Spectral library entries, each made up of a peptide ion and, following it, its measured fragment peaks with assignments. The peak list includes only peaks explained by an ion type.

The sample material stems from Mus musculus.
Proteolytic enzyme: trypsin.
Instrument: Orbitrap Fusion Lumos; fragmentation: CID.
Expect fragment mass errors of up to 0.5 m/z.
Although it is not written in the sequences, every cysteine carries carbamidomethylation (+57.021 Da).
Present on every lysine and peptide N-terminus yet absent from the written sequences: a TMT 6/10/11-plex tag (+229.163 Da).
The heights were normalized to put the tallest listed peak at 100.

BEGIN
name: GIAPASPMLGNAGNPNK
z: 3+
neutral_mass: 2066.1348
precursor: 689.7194
Ion m/z | I [%] | ion
:--- | :--- | :---
376.2 | 11 | y1
400.3 | 6 | b2
471.2 | 9 | b3
534.5 | 13 | b9++
587.3 | 61 | y3
588.3 | 22 | y3 M+1
639.3 | 8 | b5
646.5 | 8 | b12-H2O++
655.5 | 100 | b12++
671.6 | 9 | y11++
675.0 | 9 | b13-H2O++
701.5 | 6 | y4
702.3 | 3 | y4 M+1
708.4 | 3 | b6-H2O
726.4 | 13 | b6
758.4 | 22 | y5
759.3 | 13 | y5 M+1
829.4 | 3 | y6
954.5 | 5 | b8
1000.5 | 4 | y8
1067.5 | 5 | b9
1124.7 | 3 | b10
END
Assignment confidence: confident, 99%

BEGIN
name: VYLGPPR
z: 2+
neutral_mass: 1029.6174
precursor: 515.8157
Ion m/z | I [%] | ion
:--- | :--- | :---
301.2 | 17 | a1
329.2 | 29 | b1
352.1 | 13 | y3-NH3
409.2 | 12 | y4-NH3
426.2 | 17 | y4
492.3 | 29 | b2
506.8 | 100 | prec-H2O++
539.3 | 14 | y5
605.3 | 26 | b3
662.3 | 74 | b4
663.3 | 11 | b4 M+1
702.3 | 58 | y6
703.4 | 7 | y6 M+1
END
Assignment confidence: confident, 99%

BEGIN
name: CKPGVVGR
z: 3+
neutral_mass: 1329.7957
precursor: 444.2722
Ion m/z | I [%] | ion
:--- | :--- | :---
158.0 | 10 | y1-NH3
175.1 | 12 | y1
215.0 | 7 | y2-NH3
314.2 | 7 | y3-NH3
331.1 | 7 | y3
362.3 | 7 | a1
374.2 | 55 | b2++
390.2 | 15 | b1
391.3 | 3 | b1 M+1
423.0 | 70 | b3++
438.5 | 21 | prec-H2O+++
451.2 | 9 | b4++
471.3 | 27 | y7++
500.9 | 100 | b5++
550.4 | 76 | b6++
578.7 | 56 | b7++
584.3 | 41 | y6
585.3 | 8 | y6 M+1
END
Assignment confidence: confident, 99%

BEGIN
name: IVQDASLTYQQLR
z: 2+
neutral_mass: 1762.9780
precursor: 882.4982
Ion m/z | I [%] | ion
:--- | :--- | :---
315.2 | 8 | a1
343.3 | 22 | b1
442.3 | 17 | b2
570.3 | 12 | b3
685.4 | 76 | b4
686.4 | 11 | b4 M+1
707.4 | 11 | y5
756.4 | 17 | b5
808.4 | 17 | y6
809.4 | 9 | y6 M+1
815.4 | 7 | a6
843.4 | 20 | b6
844.4 | 8 | b6 M+1
873.4 | 23 | prec-H2O++
921.5 | 12 | y7
938.5 | 7 | b7-H2O
956.5 | 14 | b7
1008.5 | 18 | y8
1039.6 | 10 | b8-H2O
1057.6 | 19 | b8
1058.5 | 8 | b8 M+1
1079.5 | 100 | y9
1080.5 | 27 | y9 M+1
1194.5 | 24 | y10
1195.6 | 10 | y10 M+1
1305.5 | 7 | y11-NH3
1322.6 | 42 | y11
1323.6 | 10 | y11 M+1
1348.7 | 11 | b10
1421.7 | 63 | y12
1422.6 | 19 | y12 M+1
1589.8 | 10 | b12
END
Assignment confidence: confident, 99%